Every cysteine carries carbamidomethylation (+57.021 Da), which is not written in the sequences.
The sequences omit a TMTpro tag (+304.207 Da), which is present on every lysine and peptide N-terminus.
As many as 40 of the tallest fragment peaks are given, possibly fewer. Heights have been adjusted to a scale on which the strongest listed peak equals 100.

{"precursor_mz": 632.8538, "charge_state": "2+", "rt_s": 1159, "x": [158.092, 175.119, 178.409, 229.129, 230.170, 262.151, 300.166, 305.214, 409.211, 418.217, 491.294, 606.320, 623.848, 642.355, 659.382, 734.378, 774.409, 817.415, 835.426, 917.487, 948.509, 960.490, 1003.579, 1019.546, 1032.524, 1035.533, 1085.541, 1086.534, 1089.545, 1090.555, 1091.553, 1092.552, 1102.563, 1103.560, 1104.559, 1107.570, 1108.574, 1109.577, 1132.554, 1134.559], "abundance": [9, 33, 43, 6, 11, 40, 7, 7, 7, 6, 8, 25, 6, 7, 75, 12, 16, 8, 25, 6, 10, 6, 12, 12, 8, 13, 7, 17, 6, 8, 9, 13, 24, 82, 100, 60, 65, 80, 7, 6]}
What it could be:
- WDQTLAAR	99%
Modifications: only the fixed ones
Elemental formula: C50[13C]7H90N14[15N]2O16
Precursor mass error: +2.7 ppm
Share of listed intensity explained: 29%
Protein's organism: Homo sapiens
Neutral mass: 1263.693 Da
Order not fixed by the main ion series: none
Peak annotations: 175.119 -> y1 +R | 659.382 -> y6 | 774.409 -> y7 +D | 491.294 -> b1 +W | 606.320 -> b2 +D | 734.378 -> b3 +Q | 835.426 -> b4 +T | 948.509 -> b5 +L | 1019.546 -> b6 +A | 158.092 -> y1-NH3 | 229.129 -> y2-NH3 | 300.166 -> y3-NH3 | 642.355 -> y6-NH3 | 817.415 -> b4-H2O | 623.848 -> parent-H2O^2 | 305.214 -> whole tag

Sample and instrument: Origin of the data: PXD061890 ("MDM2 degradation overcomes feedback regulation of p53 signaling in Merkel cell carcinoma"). Source organism: Homo sapiens. For digestion, trypsin was used. Mass spectrometer Orbitrap Fusion Lumos, fragmentation HCD.